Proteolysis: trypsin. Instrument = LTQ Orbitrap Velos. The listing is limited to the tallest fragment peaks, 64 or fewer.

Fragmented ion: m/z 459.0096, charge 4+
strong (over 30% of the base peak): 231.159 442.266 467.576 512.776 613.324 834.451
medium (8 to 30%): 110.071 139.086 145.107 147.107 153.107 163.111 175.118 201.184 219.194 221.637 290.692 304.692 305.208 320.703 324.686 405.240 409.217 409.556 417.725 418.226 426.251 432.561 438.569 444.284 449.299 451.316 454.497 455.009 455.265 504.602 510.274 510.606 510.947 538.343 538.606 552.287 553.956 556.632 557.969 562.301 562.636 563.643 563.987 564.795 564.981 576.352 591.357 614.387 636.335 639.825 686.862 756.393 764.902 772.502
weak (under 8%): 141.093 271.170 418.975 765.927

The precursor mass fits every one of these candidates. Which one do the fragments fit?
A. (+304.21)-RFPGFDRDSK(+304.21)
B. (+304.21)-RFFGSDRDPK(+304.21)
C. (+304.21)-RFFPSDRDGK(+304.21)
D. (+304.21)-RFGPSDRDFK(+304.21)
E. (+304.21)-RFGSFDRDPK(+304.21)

A
Matched ions (b and y): 12 for A, 6 for B, 6 for C, 6 for D and 6 for E.

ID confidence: secure, 99%
Peak labels:
mz,ion
231.159,b1^2
304.692,b2^2
305.208,whole tag
405.240,y4^2
409.217,y8^3
432.561,b8^3
451.316,y1
455.265,b5^2
512.776,b6^2
538.343,y2
564.795,y7^2
591.357,b2-17
613.324,y8^2
639.825,b8-17^2
686.862,y9^2